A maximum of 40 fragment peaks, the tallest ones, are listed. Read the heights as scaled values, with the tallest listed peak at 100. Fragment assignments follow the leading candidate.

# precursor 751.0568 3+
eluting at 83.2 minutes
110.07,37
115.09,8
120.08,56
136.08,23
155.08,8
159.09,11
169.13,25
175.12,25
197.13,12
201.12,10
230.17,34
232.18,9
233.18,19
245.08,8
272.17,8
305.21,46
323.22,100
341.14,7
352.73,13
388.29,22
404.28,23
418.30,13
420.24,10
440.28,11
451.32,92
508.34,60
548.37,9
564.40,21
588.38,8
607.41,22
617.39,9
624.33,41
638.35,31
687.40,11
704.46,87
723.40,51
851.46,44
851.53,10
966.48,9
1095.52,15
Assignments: y(1) 451.32, y(2) 508.34, y(3) 607.41, y(4) 704.46, y(4)^2+ 352.73, y(5) 851.53, b(1) 420.24, b(3) 624.33, b(4) 723.40, b(5) 851.46, b(6) 966.48, b(7) 1095.52, PV-CO internal 169.13, PV internal 197.13, DE internal 245.08, immonium F 120.08, whole tag 305.21
Proposed peptides:
* [+304.2071]-DGFVQDEGTM[+15.9949]FPVGK[+304.2071], very high, 99%
Modified residues: a TMTpro tag on the N-terminus, oxidation on M10 and a TMTpro tag on K15
Monoisotopic mass: 2250.1488 Da
Precursor error: -0.1 ppm
Share of listed intensity explained: 57%
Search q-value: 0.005
Source protein: Complement component C7 (C7, P10643)
Species: Homo sapiens
Order not shown by the fragments: G2-F3, G8-M10

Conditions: The sample is from Homo sapiens. The protease used was trypsin. Instrument and fragmentation method: Orbitrap Exploris 480, HCD.